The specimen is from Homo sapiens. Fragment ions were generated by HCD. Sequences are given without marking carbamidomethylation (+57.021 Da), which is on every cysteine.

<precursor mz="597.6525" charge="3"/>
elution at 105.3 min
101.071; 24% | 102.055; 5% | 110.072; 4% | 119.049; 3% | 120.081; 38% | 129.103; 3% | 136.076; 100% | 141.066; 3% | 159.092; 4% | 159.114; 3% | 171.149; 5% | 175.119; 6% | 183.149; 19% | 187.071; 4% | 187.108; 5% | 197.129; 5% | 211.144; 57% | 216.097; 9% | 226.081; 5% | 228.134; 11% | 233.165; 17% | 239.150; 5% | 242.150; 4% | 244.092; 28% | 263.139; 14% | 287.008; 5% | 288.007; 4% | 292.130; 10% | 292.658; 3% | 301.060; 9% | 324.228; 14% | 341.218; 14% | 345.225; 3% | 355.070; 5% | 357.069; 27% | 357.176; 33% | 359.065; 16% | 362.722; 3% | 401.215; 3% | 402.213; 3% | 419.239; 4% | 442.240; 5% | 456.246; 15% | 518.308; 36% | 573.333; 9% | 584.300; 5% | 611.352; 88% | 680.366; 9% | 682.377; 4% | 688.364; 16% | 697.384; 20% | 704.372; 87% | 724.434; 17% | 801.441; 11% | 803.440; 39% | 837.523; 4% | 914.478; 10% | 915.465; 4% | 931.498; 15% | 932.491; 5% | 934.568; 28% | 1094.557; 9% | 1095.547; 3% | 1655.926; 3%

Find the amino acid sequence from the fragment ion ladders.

The precursor ion at m/z 597.6525 carries charge 3+, so its neutral mass is 1789.936 Da.

Reading the y ions from the C-terminus, with water plus a proton (19.018) as the start:
y2 263.139: +244.121 = possibly F + P, or L/I + M (order not shown)
y3 419.239: +156.100 = R
y4 518.308: +99.069 = V
y ion 704.372: +186.064 = possibly W, or A + D, or E + G (order not shown)
y ion 803.440: +99.068 = V
y ion 931.498: +128.058 = Q
y ion 1094.557: +163.059 = Y
Intact peptide (MH+) less the final y ion: 696.39 = a stretch of undetermined residues

b series, reading in from the N-terminus, initial value a proton (1.007):
b2 244.092: +243.085 = possibly D + Q, or E + N, or G + W (order not shown)
b3 357.176: +113.084 = L/I
b4 456.246: +99.070 = V
b5 584.300: +128.054 = Q
b6 697.384: +113.084 = L/I

That gives <gap 243.085>LVQLYQV<gap 186.064>VR<gap 244.121>; these steps do not settle the rest. L stands for leucine or isoleucine, which have the same mass.

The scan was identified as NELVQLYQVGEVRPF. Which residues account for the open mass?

243.085 Da is NE, whose residues add up to 243.086.
186.064 Da is GE, whose residues add up to 186.064.
244.121 Da is PF, whose residues add up to 244.121.
Peptide mass: 1789.936 Da (calculated).

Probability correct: 99%
Annotation: Imm-Q at 101.071, Imm-E at 102.055, Imm-F at 120.081, Imm-Y at 136.076, internal GE at 187.071, a2 at 216.097, b2-H2O at 226.081, internal VQ at 228.134, internal QL at 242.150, b2 at 244.092, y2 at 263.139, internal YQ at 292.130, internal LVQ at 341.218, b3 at 357.176, y3-NH3 at 402.213, y3 at 419.239, internal GEVR at 442.240, b4 at 456.246, y4 at 518.308, b5 at 584.300, b6-NH3 at 680.366, b6 at 697.384, y6 at 704.372, y7 at 803.440, y8-NH3 at 914.478, y8 at 931.498, y9 at 1094.557